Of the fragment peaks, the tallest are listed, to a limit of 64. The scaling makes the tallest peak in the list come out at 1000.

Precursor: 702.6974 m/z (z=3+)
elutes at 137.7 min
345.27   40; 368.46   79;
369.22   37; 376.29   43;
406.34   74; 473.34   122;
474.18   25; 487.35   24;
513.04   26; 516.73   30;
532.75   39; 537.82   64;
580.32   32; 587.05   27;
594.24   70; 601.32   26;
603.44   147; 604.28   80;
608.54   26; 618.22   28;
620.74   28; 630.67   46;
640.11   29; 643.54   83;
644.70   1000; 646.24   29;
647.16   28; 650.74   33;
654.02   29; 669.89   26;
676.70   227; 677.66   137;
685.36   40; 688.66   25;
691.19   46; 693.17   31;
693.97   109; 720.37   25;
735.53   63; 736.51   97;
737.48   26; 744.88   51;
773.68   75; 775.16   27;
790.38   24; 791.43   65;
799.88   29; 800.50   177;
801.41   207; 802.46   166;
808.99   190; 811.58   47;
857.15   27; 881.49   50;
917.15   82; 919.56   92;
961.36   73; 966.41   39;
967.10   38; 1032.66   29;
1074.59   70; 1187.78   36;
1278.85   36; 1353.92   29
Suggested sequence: [+229.1629]-MLDDAGELIQAM[+15.9949]DLAVR (90%)
Modifications: a TMT 6/10/11-plex tag on the N-terminus and oxidation on M12
Formula: C86[13C]4H153N22[15N]O30S2
Theoretical neutral mass: 2105.0700 Da
Mass error: +0.2 ppm
Backbone bonds with an ion: 8 of 16
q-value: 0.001
Residues whose order the peaks leave open: M1-E7, M12-L14
Peak identities:
345.27  y3
720.37  y6
791.43  y7
919.56  y8
1032.66  y9
961.36  b7
1074.59  b8
537.82  b8^2
1187.78  b9
693.97  b11^2
881.49  b14^2
917.15  b15^2
644.70  b16^3

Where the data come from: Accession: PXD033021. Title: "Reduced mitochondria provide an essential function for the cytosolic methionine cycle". Material from Paratrimastix pyriformis was analysed. Recorded for this sample: material: cells; tmt channels: differential centrifugation subcellular fractions (LOPIT). Proteolysis: trypsin. The measurements used Orbitrap Fusion as the mass spectrometer and CID for fragmentation. Fragments were measured at unit resolution, so match them within 0.5 m/z.